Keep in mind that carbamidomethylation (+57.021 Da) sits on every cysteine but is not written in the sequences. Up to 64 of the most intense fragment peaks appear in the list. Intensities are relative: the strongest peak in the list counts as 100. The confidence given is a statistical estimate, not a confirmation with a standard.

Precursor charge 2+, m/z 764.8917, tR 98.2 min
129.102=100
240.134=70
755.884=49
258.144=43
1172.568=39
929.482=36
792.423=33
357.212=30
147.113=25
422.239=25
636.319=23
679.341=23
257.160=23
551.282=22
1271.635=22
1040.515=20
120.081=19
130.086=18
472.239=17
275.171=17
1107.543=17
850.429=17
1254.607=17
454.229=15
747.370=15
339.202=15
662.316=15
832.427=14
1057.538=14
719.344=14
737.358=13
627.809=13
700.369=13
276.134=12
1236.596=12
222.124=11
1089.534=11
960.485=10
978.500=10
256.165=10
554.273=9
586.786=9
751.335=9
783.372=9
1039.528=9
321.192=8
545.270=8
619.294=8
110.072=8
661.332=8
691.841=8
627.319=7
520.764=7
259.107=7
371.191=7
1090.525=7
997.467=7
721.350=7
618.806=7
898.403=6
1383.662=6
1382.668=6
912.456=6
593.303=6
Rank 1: EKVDQHLQEFQK (99%)
Modifications: none
Chemical formula: C67H105N19O22
Mass error: +0.5 ppm
Explained intensity: 90%
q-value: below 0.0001
Precursor neutral mass: 1527.769 Da
Interpreted peaks:
- y1-H2O, 129.10
- b2-H2O, 240.13
- p-H2O 2+, 755.88
- b2, 258.14
- y9, 1172.57
- y7, 929.48
- y6, 792.42
- b3, 357.21
- y1, 147.11
- y3, 422.24
- y10 2+, 636.32
- y5, 679.34
- y2-H2O, 257.16
- y4, 551.28
- y10, 1271.64
- y8-NH3, 1040.52
- Imm-F, 120.08
- y1-NH3, 130.09
- b4, 472.24
- y2, 275.17
- b9, 1107.54
- b10, 1254.61
- b4-H2O, 454.23
- b3-H2O, 339.20
- y5-NH3, 662.32
- b7-H2O, 832.43
- y8, 1057.54
- b6-H2O, 719.34
- b6, 737.36
- b10 2+, 627.81
- y11 2+, 700.37
- int(FQ), 276.13
- b10-H2O, 1236.60
- b9-H2O, 1089.53
- b8-H2O, 960.49
- b8, 978.50
- b9 2+, 554.27
- y9 2+, 586.79
- y8-H2O, 1039.53
- b9-H2O 2+, 545.27
- b10-NH3 2+, 619.29
- Imm-H, 110.07
- y5-H2O, 661.33
- b11 2+, 691.84
- y10-H2O 2+, 627.32
- y8-NH3 2+, 520.76
- int(LQE), 371.19
- b9-NH3, 1090.53
- b10-H2O 2+, 618.81
- b11 13C, 1383.66
- b11, 1382.67
- y7-NH3, 912.46

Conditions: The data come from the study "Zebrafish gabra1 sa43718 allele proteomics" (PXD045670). Taxonomy: Danio rerio. Sample details: material: whole brain homogenate. The peptides come from proteins digested with trypsin. These spectra were measured on Q Exactive.